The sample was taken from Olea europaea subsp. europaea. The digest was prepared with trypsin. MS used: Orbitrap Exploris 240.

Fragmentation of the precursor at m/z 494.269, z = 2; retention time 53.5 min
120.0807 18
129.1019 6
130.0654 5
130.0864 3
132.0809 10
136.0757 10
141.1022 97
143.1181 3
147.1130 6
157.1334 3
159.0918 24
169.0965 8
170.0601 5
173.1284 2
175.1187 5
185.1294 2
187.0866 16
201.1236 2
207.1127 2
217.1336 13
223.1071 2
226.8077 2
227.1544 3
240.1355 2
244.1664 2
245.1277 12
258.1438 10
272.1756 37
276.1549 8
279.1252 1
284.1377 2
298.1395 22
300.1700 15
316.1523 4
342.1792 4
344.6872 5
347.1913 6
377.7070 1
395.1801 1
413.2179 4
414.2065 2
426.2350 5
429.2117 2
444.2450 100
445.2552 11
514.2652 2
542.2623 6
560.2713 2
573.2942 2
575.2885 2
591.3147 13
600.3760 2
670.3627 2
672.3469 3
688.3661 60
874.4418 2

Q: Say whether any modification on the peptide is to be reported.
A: No modifications to list.

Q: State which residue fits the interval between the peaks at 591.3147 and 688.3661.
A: Gap 97.0514: proline (P), residue mass 97.0528.

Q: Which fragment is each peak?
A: 147.11 is y1 +K | 276.15 is y2 +E | 347.19 is y3 +A | 444.25 is y4 +P | 591.31 is y5 +F | 688.37 is y6 +P | 344.69 is y6(2+) | 874.44 is y7 +W | 300.17 is b2 +IW | 129.10 is y1-H2O | 130.09 is y1-NH3 | 258.14 is y2-H2O | 426.24 is y4-H2O | 670.36 is y6-H2O | 429.21 is y7-NH3(2+) | 272.18 is a2 | 141.10 is internal-PA-CO | 169.10 is internal-PA | 217.13 is internal-PF-CO | 245.13 is internal-PF | 284.14 is internal-WP | 298.14 is internal-PAE | 342.18 is internal-PFP | 413.22 is internal-PFPA | 542.26 is internal-PFPAE | 120.08 is F immonium | 159.09 is W immonium

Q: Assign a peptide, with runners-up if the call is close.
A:
1) IWPFPAEK [99%]

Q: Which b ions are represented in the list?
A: b2.

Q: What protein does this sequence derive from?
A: Alpha-amylase (OLEA9_A096404, A0A8S0RI73), residues 318 to 325; number of other genes with the same peptide: 2.